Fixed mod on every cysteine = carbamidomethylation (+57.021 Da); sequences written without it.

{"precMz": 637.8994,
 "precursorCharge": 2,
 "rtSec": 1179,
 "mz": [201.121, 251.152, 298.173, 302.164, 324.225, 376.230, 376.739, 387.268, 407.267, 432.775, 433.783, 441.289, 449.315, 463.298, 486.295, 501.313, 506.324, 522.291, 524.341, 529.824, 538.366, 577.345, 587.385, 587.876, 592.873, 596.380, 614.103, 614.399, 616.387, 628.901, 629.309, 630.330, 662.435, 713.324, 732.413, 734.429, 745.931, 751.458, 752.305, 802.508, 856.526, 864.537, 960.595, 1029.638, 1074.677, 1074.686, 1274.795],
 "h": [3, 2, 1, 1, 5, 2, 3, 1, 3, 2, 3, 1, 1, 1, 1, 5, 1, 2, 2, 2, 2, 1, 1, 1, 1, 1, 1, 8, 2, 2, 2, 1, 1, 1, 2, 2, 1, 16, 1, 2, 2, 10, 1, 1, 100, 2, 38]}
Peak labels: y3 = 387.268; y4 = 501.313; y5 = 614.399; y6 = 751.458; y6 2+ = 376.230; y7 = 864.537; y7 2+ = 432.775; y9 = 1074.677; y10 2+ = 587.385; b2 = 201.121; b3 = 298.173; b5 = 524.341; y6-NH3 = 734.429; y8-NH3 = 960.595; b5-H2O = 506.324; parent-H2O 2+ = 628.901; parent = 1274.795; int. LH = 251.152; int. PLL = 324.225
Rank 1: TVPLLHLNIVR [confident]
Elemental formula: C59H103N17O14
Calculated monoisotopic mass: 1273.7870 Da
From protein: Oxalate--CoA ligase (PCS60, P38137)
Location: 206-216
Taxon: Saccharomyces cerevisiae

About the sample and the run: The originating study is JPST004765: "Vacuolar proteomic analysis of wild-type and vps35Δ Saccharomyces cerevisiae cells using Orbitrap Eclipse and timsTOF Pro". Sample: Saccharomyces cerevisiae. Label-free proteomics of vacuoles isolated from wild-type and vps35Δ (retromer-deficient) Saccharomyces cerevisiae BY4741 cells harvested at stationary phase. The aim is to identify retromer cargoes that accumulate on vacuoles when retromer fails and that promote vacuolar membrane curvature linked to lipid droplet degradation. Sample details: strain: BY4741; material: isolated vacuoles; genotype: wild type; time: stationary phase. The digestion used trypsin.